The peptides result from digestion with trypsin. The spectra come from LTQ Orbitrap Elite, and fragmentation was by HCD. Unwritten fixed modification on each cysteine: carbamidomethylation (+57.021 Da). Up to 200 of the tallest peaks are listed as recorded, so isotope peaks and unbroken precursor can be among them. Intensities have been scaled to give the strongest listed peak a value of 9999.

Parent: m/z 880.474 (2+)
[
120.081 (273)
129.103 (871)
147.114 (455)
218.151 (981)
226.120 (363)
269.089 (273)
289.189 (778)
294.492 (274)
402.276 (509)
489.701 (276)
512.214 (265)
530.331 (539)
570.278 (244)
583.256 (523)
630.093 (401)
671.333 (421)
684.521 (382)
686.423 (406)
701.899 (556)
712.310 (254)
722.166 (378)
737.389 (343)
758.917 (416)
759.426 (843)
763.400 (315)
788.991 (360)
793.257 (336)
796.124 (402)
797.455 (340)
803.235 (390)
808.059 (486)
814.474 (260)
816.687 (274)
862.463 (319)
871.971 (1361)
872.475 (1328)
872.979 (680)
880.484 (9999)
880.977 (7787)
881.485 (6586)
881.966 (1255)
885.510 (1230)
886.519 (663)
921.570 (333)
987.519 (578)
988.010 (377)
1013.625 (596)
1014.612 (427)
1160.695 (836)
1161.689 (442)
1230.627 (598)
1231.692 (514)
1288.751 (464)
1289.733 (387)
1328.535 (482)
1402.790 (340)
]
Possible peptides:
- GSVNNGAFKAQGVQLAAK | 99%
Modified residues: none
Molecular formula: C76H126N24O24
Monoisotopic mass: 1758.9377 Da
Share of listed intensity explained: 52%
Bonds covered: 13 of 17
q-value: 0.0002
Observed mass: 1758.933 Da
Residues the ladder does not order: G1-V3, G6-A7, G12-V13
Fragment matches: precursor++ at 880.48, precursor-NH3++ at 871.97, precursor-NH3++ 13C at 872.48, y9 at 885.51, y2 at 218.15, y1-H2O at 129.10, y11 at 1160.70, y3 at 289.19, precursor-NH3++ 13C2 at 872.98, y9 13C at 886.52, b13 at 1230.63, y10 at 1013.63, y14++ at 701.90, y5 at 530.33, b7-NH3 at 583.26, y4 at 402.28, y13 at 1288.75, y1 at 147.11, y11 13C at 1161.69, b14-NH3++ at 671.33, y15++ at 758.92, y7 at 686.42, b3-H2O at 226.12, y8-NH3 at 797.46, y14 at 1402.79, b16-NH3++ at 763.40, imm F at 120.08, b6-NH3 at 512.21, y8 at 814.47